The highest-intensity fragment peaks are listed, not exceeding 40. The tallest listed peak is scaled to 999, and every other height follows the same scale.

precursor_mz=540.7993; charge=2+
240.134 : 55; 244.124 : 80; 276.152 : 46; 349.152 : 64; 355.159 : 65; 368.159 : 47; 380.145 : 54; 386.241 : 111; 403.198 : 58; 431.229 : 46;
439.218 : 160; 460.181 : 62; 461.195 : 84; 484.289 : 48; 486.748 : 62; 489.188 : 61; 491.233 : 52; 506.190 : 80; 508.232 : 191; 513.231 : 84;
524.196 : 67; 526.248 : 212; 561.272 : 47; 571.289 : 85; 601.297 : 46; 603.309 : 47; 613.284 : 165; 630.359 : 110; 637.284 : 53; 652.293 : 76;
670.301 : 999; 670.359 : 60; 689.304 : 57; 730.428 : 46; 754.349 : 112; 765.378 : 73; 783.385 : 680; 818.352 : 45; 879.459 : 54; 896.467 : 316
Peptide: AILIGSSYEK
Confidence: 99%
Could also be: n/a
Mods: none
Mass error: -2.1 ppm
Bond coverage: 7 of 9
Order not shown by the fragments: A1-I2, E9-K10
Peak annotations:
276.152	y2
380.145	internal SYE
439.218	y3
508.232	y4-H2O
526.248	y4
613.284	y5
652.293	y6-H2O
670.301	y6
765.378	y7-H2O
783.385	y7
896.467	y8

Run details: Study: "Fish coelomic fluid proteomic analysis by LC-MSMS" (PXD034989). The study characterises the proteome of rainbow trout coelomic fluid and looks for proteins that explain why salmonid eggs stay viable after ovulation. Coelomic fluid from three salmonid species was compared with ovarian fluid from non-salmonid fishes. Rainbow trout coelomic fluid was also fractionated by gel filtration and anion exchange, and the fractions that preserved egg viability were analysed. Digested with trypsin. Instrument for these spectra: timsTOF Pro.